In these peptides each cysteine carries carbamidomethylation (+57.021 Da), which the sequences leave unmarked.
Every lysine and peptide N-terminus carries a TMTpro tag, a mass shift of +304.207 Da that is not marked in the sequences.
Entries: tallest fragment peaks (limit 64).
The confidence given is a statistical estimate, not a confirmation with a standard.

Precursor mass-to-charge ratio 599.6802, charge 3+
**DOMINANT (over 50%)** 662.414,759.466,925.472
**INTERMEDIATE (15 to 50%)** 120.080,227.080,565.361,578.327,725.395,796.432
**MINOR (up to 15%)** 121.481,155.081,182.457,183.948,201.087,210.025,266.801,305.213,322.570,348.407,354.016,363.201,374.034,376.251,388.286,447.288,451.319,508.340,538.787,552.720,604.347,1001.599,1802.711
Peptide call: AAMFAELPPGGK (prob. 99%)
Formula: C70[13C]14H135N15[15N]4O21S
Precursor error: +2.0 ppm
Intensity explained: 85%
Bonds covered: 11 of 11
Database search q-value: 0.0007
Precursor neutral mass: 1796.019 Da
What each peak is:
ion	m/z
y4	662.414
y5	759.466
b6	925.472
b3	578.327
y3	565.361
b4	725.395
imm(F)	120.080
b5	796.432
b2	447.288
y2	508.340
b1	376.251
cleaved tag	305.213
y1	451.319
int AE	201.087
int PG	155.081
y7	1001.599

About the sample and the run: Cleaved with trypsin. Instrument for these spectra: Orbitrap Exploris 480. These are deconvoluted peaks, so an ion of higher charge, the precursor included, can appear at its 1+ m/z.